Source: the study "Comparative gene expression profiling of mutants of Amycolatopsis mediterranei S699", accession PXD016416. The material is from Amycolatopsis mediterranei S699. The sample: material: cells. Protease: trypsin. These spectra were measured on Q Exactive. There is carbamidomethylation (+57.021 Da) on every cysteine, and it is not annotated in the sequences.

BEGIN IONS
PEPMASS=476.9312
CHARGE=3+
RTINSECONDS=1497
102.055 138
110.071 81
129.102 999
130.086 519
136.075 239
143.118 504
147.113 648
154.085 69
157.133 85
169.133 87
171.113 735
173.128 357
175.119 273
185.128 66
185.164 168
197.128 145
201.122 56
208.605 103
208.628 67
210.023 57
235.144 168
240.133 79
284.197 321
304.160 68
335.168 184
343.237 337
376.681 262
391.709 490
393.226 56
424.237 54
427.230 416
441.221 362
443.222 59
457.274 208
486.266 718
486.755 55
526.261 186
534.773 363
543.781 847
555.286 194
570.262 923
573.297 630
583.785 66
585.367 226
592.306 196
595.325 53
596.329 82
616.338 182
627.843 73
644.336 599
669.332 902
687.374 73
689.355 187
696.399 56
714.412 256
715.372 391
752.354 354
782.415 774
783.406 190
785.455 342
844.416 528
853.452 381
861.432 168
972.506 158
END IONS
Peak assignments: 147.113 -> y1 +K; 343.237 -> y3 +PV; 457.274 -> y4 +N; 585.367 -> y5 +K; 714.412 -> y6 +E; 785.455 -> y7 +A; 393.226 -> y7^2+; 486.266 -> b4; 573.297 -> b5 +S; 644.336 -> b6 +A; 715.372 -> b7 +A; 844.416 -> b8 +E; 972.506 -> b9 +K; 486.755 -> b9^2+; 543.781 -> b10^2+ +N; 592.306 -> b11^2+ +P; 129.102 -> y1-H2O; 130.086 -> y1-NH3; 696.399 -> y6-H2O; 627.843 -> y12-H2O^2+; 555.286 -> b5-H2O; 534.773 -> b10-H2O^2+; 583.785 -> b11-NH3^2+; 616.338 -> a6; 687.374 -> a7; 169.133 -> internal PV-CO; 197.128 -> internal PV; 443.222 -> internal AEKN; 102.055 -> imm. E
Assignment: RITDSAAEKNPVK [0.99]
Molecular formula: C60H105N19O21
Precursor error: -1.0 ppm
Matched intensity: 49%
Bond coverage: 9 of 12
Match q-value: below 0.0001
Protein: Oxppcycle protein (RAM_14255, A0A9R0U838)
Position in protein: 147-159
Organism: Amycolatopsis mediterranei
Precursor neutral mass: 1427.772 Da